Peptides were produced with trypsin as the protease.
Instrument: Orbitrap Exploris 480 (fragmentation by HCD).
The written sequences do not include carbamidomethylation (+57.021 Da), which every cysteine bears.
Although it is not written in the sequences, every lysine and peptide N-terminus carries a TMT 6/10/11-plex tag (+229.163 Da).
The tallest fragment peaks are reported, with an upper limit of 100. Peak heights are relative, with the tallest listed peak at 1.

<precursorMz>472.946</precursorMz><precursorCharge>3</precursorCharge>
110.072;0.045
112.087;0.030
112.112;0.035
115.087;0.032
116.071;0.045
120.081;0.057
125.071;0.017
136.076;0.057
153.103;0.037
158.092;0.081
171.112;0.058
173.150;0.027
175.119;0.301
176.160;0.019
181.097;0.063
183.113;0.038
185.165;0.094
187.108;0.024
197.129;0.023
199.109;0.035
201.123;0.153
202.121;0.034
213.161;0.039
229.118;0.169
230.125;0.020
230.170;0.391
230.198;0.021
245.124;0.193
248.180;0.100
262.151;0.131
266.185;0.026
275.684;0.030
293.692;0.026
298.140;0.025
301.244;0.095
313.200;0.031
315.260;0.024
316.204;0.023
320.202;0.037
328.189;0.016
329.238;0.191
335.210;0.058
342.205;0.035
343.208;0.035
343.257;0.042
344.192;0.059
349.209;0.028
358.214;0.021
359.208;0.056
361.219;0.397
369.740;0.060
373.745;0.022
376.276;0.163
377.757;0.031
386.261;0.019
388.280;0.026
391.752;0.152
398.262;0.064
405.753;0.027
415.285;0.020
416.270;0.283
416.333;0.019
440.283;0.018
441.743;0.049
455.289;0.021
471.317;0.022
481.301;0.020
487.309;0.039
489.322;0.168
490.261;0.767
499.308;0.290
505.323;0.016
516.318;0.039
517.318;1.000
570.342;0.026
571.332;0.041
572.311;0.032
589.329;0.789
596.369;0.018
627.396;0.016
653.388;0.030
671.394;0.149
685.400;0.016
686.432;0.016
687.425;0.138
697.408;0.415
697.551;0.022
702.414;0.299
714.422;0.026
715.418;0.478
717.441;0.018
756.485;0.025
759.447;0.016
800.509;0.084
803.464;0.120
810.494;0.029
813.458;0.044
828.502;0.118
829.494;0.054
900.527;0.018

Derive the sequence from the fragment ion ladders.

Precursor (3+) at m/z 472.946: neutral mass 1415.816 Da.

y series, read from the C-terminus, beginning at water plus a proton (19.018):
y1 175.119: +156.101 = R
y2 262.151: +87.032 = S
y3 361.219: +99.068 = V
y4 490.261: +129.042 = E
y5 589.329: +99.068 = V
y6 702.414: +113.085 = L/I
y7 803.464: +101.050 = T
From the last y ion to the intact peptide (MH+): 613.36 = residues left unassigned

Start at 1.007 (a proton) and follow the b series from the N-terminus:
b1 329.238: +328.231 = V with the terminal +229.16
b2 416.270: +87.032 = S
b3 517.318: +101.048 = T
b5 715.418: +198.100 = a gap (could be P + T, in either order)
b6 828.502: +113.084 = L/I

Across the two ladders, b 517.318 to the complement of y 803.464: 97.05 = P

The spectrum matches VSTPTLVEVSR, whose calculated mass is 1415.819 Da. The steps do not tell L from I, so the letters chosen there are not shown by the ladders.

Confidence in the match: secure, 99%
Assignments:
| m/z | ion |
|---|---|
| 175.119 | y(1)+ +R |
| 262.151 | y(2)+ +S |
| 361.219 | y(3)+ +V |
| 490.261 | y(4)+ +E |
| 589.329 | y(5)+ +V |
| 702.414 | y(6)+ +L |
| 803.464 | y(7)+ +T |
| 329.238 | b(1)+ +V |
| 416.270 | b(2)+ +S |
| 517.318 | b(3)+ +T |
| 715.418 | b(5)+ +PT |
| 828.502 | b(6)+ +L |
| 158.092 | y(1)-NH3+ |
| 245.124 | y(2)-NH3+ |
| 343.208 | y(3)-H2O+ |
| 344.192 | y(3)-NH3+ |
| 398.262 | b(2)-H2O+ |
| 499.308 | b(3)-H2O+ |
| 697.408 | b(5)-H2O+ |
| 810.494 | b(6)-H2O+ |
| 301.244 | a(1)+ |
| 388.280 | a(2)+ |
| 489.322 | a(3)+ |
| 687.425 | a(5)+ |
| 800.509 | a(6)+ |
| 171.112 | int. TP-CO |
| 181.097 | int. TP-H2O |
| 185.165 | int. LV-CO |
| 187.108 | int. VS |
| 199.109 | int. TP |
| 201.123 | int. VE-CO |
| 213.161 | int. LV |
| 229.118 | int. VE |
| 328.189 | int. VEV |
| 342.205 | int. LVE |
| 112.087 | imm R-NH3 |
| 230.170 | cleaved tag |